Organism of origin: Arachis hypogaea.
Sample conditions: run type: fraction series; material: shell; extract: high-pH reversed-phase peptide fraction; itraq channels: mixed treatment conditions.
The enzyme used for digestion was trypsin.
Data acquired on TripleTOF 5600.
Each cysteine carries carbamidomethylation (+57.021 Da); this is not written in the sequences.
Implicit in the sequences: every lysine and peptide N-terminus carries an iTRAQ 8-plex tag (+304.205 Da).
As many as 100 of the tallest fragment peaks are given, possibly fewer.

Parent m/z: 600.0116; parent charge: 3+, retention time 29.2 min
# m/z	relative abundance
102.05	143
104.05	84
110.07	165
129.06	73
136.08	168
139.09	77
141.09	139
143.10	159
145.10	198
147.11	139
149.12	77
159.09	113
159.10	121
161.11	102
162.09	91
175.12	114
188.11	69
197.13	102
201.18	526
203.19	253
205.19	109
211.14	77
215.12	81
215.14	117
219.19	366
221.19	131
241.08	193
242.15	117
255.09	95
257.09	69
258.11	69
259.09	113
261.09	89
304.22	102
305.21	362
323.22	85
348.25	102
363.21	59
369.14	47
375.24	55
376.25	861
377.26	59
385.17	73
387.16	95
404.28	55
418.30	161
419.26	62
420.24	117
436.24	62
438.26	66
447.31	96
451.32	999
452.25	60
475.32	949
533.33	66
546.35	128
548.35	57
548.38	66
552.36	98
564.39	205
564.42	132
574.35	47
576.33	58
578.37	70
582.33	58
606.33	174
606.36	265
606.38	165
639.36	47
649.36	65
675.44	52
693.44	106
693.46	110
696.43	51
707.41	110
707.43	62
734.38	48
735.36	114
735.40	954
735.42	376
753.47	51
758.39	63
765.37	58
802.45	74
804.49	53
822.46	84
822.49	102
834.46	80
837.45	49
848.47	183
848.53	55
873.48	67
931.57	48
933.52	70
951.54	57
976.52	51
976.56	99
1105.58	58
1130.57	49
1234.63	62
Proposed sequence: AVMEIQEELK (confidence 99%)
Formula: C65[13C]14H136N18[15N]2O24S | Calculated mass: 1797.0167 Da | Intensity explained: 40% | Cleavages seen: 9 of 9 | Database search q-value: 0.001
Fragment assignments: 102.05 immonium E; 104.05 immonium M; 305.21 tag ion; 348.25 a1; 376.25 b1; 451.32 y1; 475.32 b2; 578.37 a3; 606.36 b3; 675.44 y3-H2O; 693.44 y3; 707.41 a4; 735.40 b4; 822.49 y4; 848.47 b5; 933.52 y5-NH3; 976.56 b6; 1105.58 b7; 1234.63 b8